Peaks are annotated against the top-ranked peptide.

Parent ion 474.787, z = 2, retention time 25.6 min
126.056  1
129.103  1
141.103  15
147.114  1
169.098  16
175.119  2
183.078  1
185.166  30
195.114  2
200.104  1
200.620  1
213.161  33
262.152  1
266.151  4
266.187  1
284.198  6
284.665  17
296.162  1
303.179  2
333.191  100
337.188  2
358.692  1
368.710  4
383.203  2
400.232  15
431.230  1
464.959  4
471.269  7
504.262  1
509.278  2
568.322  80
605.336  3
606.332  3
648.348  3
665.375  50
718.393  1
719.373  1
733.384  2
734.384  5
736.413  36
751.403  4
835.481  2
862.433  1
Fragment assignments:
175.12,y1
303.18,y3
400.23,y4
471.27,y5
568.32,y6
284.67,y6++
665.38,y7
333.19,y7++
736.41,y8
368.71,y8++
835.48,y9
213.16,b2
284.20,b3
383.20,y4-NH3
648.35,y7-NH3
266.19,b3-H2O
185.17,a2
141.10,int(AP-CO)
169.10,int(AP)
195.11,int(PP)
266.15,int(APP)
337.19,int(APPA)
Top hit: LVAPPAPAGR
Certainty: 0.99
Modified residues: none
Calculated mass: 947.5553 Da
Matched intensity: 92%
Protein: Photoreceptor-specific nuclear receptor (NR2E3, Q9Y5X4)
Position in protein: 146-155
Organism: Homo sapiens
Measured neutral mass: 947.559 Da
Order taken from the database: A8-G9

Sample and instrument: The sample material stems from Homo sapiens. Spectra were acquired by HCD fragmentation.